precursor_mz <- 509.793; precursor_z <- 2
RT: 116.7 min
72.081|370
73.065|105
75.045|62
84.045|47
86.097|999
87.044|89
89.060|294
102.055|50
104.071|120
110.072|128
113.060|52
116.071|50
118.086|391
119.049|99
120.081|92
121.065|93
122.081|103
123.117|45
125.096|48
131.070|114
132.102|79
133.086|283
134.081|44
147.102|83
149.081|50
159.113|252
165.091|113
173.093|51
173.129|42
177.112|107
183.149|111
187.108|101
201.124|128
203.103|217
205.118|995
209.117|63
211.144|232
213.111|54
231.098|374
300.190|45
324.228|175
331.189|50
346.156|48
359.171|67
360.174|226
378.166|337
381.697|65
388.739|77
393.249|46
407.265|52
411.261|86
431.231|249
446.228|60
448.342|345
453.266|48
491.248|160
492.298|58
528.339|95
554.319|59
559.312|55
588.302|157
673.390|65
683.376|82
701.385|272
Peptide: TEFLPLLSV
Estimated probability: 99%
Modifications: none | Formula: C49H79N9O14 | Backbone bonds with an ion: 7 of 8 | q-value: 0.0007 | Organism: Homo sapiens | Neutral mass: 1017.571 Da
Peak labels: 72.081 -> immonium V, 84.045 -> immonium E-H2O, 86.097 -> immonium L/I, 102.055 -> immonium E, 118.086 -> y1, 120.081 -> immonium F, 173.129 -> int. LS-CO, 183.149 -> int. LP-CO, 187.108 -> y2-H2O, 201.124 -> int. LS, 203.103 -> a2, 205.118 -> y2, 211.144 -> int. LP, 231.098 -> b2, 300.190 -> y3-H2O, 324.228 -> int. LPL, 378.166 -> b3, 411.261 -> int. PLLS, 491.248 -> b4, 528.339 -> y5, 588.302 -> b5, 673.390 -> a6, 683.376 -> b6-H2O, 701.385 -> b6

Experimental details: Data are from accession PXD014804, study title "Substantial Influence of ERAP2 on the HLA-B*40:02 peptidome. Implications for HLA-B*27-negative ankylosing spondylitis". The sample was taken from Homo sapiens. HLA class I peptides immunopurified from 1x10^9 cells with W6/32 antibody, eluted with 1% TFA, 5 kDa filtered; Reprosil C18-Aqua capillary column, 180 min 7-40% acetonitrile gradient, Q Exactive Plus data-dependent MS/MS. Experimental condition: strain: HMy2.C1R transfected with HLA-B*40:02; material: B lymphoblastoid cells; extract: HLA class I-bound peptides (W6/32 immunoaffinity, acid elution). The samples were not digested with a protease. MS/MS fragmentation: HCD.